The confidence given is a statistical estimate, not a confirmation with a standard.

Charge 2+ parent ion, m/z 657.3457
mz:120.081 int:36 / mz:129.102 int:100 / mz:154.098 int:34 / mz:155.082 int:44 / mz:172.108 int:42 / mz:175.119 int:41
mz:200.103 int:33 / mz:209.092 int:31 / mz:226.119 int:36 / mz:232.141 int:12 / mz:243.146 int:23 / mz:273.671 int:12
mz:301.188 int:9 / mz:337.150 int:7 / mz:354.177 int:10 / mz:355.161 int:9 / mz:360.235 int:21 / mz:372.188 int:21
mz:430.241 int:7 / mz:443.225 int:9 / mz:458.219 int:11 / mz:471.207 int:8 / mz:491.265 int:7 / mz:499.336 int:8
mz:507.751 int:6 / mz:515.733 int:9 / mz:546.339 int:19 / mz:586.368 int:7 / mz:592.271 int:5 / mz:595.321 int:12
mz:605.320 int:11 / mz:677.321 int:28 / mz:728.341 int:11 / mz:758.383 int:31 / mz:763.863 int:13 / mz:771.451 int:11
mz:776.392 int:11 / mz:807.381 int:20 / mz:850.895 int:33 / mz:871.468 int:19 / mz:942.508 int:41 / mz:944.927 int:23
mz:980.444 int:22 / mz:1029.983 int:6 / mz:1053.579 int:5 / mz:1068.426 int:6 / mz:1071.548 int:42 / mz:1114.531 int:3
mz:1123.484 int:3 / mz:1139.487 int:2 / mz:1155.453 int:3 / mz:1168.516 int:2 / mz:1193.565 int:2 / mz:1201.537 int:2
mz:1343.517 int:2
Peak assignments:
175.119: y1 +R
595.321: y5
758.383: y6 +Y
871.468: y7 +I
942.508: y8 +A
1071.548: y9 +E
243.146: b2 +NK
372.188: b3 +E
443.225: b4 +A
491.265: y4-NH3
226.119: b2-NH3
354.177: b3-H2O
355.161: b3-NH3
Possible sequences:
- NKEAIYSGYIR (firm)
PTMs: none; Calculated mass: 1312.6776 Da; Error: -0.5 ppm; Intensity explained: 31%; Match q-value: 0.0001; Source protein: Structural maintenance of chromosomes flexible hinge domain-containing protein 1 (Smchd1, Q6P5D8); Position in protein: 278-288; Order not shown by the fragments: N1-K2, S7-I10

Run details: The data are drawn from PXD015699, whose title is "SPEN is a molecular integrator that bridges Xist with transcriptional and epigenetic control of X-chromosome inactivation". Taxon: Mus musculus. Recorded for this sample: material: nuclear extract; extract: GFP-trap immunoprecipitate. Peptides were produced with trypsin as the protease. The instrument was Q Exactive HF-X, and the fragmentation method was HCD.